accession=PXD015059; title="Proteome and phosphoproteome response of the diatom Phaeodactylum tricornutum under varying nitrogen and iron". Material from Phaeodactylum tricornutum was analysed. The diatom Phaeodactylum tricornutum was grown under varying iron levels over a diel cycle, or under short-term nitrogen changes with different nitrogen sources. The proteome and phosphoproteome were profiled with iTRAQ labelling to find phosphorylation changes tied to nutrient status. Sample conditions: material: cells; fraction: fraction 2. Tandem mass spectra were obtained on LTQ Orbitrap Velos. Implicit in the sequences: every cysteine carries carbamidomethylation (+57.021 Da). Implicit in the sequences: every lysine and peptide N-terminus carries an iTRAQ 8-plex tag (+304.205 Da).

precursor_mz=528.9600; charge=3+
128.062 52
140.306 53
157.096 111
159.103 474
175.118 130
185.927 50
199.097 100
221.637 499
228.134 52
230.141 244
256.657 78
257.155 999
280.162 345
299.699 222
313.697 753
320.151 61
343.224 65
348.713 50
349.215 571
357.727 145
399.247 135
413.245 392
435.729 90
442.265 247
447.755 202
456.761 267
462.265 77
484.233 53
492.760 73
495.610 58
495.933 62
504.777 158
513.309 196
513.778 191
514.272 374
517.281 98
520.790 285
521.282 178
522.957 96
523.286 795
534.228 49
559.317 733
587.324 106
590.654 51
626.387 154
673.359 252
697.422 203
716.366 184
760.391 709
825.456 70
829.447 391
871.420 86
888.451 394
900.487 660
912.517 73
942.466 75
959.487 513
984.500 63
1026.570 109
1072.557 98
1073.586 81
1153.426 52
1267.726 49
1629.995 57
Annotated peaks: 175.118 = y1 +R, 462.265 = y4 +SSL, 559.317 = y5 +P, 280.162 = y5++, 673.359 = y6 +N, 760.391 = y7 +S, 888.451 = y8 +Q, 959.487 = y9 +A, 1072.557 = y10 +L, 442.265 = b1 +H, 221.637 = b1++, 513.309 = b2 +A, 257.155 = b2++, 626.387 = b3 +L, 313.697 = b3++, 697.422 = b4 +A, 349.215 = b4++, 413.245 = b5++ +Q, 912.517 = b6 +S, 456.761 = b6++, 1026.570 = b7 +N, 513.778 = b7++, 871.420 = y8-NH3, 435.729 = y8-H2O++, 942.466 = y9-NH3, 447.755 = b6-H2O++, 504.777 = b7-H2O++, 522.957 = precursor-H2O+++, 523.286 = precursor-NH3+++
ID: HALAQSNPSSLR (near certain, 99%)
Molecular formula: C60[13C]7H113N22[15N]O21
Monoisotopic mass: 1583.8687 Da
Intensity explained: 66%
Order taken from the database: S9-L11